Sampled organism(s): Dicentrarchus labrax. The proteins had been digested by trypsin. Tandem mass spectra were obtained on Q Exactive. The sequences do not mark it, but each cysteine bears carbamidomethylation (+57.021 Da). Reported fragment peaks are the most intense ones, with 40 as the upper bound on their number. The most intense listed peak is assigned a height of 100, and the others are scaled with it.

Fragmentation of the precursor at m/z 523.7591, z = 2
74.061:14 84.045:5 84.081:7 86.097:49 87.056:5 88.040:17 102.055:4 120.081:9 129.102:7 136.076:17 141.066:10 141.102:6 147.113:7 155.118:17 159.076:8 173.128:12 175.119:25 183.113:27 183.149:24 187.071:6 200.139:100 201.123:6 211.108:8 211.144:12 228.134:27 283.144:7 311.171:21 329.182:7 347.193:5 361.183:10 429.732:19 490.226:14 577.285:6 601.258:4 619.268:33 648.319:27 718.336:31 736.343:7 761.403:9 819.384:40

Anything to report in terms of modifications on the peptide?
No reportable modification.

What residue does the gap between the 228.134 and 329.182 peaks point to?
Gap: 101.048 | Match: threonine (T) | Residue mass: 101.048

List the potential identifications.
1. NLTVEEADR (99%)

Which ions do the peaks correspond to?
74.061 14 Imm-T
84.045 5 Imm-E-H2O
84.081 7 unassigned
86.097 49 Imm-L/I
87.056 5 a1
88.040 17 Imm-D
102.055 4 Imm-E
120.081 9 unassigned
129.102 7 unassigned
136.076 17 unassigned
141.066 10 unassigned
141.102 6 unassigned
147.113 7 unassigned
155.118 17 unassigned
159.076 8 internal AD-CO
173.128 12 internal TV-CO
175.119 25 y1
183.113 27 internal TV-H2O
183.149 24 unassigned
187.071 6 internal AD
200.139 100 a2
201.123 6 internal TV
211.108 8 b2-NH3
211.144 12 unassigned
228.134 27 b2
283.144 7 unassigned
311.171 21 b3-H2O
329.182 7 b3
347.193 5 unassigned
361.183 10 y3
429.732 19 unassigned
490.226 14 y4
577.285 6 unassigned
601.258 4 y5-H2O
619.268 33 y5
648.319 27 unassigned
718.336 31 y6
736.343 7 unassigned
761.403 9 unassigned
819.384 40 y7

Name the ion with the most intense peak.
m/z 200.139 = a2; the first 2 residues (NL), charge 1+, minus CO.

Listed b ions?
b2 and b3.